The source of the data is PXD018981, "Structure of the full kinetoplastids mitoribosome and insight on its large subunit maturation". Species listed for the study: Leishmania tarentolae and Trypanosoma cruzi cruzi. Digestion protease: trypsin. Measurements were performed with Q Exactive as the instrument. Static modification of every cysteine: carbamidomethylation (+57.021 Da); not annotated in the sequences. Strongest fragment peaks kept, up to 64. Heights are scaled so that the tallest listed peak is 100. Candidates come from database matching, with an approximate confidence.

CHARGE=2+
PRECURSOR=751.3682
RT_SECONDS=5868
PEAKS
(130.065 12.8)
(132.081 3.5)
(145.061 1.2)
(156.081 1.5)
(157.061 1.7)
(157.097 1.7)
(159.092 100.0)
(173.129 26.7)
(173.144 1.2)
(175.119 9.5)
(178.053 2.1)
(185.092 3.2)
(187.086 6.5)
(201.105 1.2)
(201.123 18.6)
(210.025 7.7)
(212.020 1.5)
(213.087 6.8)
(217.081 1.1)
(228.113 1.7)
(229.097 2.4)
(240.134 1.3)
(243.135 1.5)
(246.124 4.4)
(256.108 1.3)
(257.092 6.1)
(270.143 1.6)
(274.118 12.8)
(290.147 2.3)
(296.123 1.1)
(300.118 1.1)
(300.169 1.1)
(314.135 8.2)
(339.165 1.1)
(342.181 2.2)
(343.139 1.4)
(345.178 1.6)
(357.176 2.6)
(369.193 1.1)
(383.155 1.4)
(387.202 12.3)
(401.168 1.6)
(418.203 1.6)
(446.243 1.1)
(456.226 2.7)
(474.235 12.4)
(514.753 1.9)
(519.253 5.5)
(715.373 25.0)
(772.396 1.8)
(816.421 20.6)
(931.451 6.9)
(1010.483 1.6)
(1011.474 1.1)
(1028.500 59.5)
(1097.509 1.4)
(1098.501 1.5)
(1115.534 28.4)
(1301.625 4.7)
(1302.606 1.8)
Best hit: SLWSPDTPVTQDR
Posterior probability: 0.99
Formula: C65H100N18O23
Precursor mass error: +0.6 ppm
Matched intensity: 84%
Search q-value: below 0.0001
Taxon: Leishmania tarentolae
Neutral mass: 1500.722 Da
Fragment assignments: 157.097 = int SP-CO, 159.092 = imm W, 173.129 = a2, 175.119 = y1, 185.092 = int SP, 201.123 = b2, 213.087 = int PD, 217.081 = int DT, 246.124 = int WS-CO, 256.108 = int WS-H2O, 274.118 = int WS, 290.147 = y2, 296.123 = int PDT-H2O, 300.118 = int SPD, 300.169 = int LW, 314.135 = int PDT, 369.193 = b3-H2O, 387.202 = b3, 401.168 = int SPDT, 418.203 = y3, 446.243 = a4, 456.226 = b4-H2O, 474.235 = b4, 514.753 = y9++, 519.253 = y4, 715.373 = y6, 816.421 = y7, 931.451 = y8, 1010.483 = y9-H2O, 1011.474 = y9-NH3, 1028.500 = y9, 1098.501 = y10-NH3, 1115.534 = y10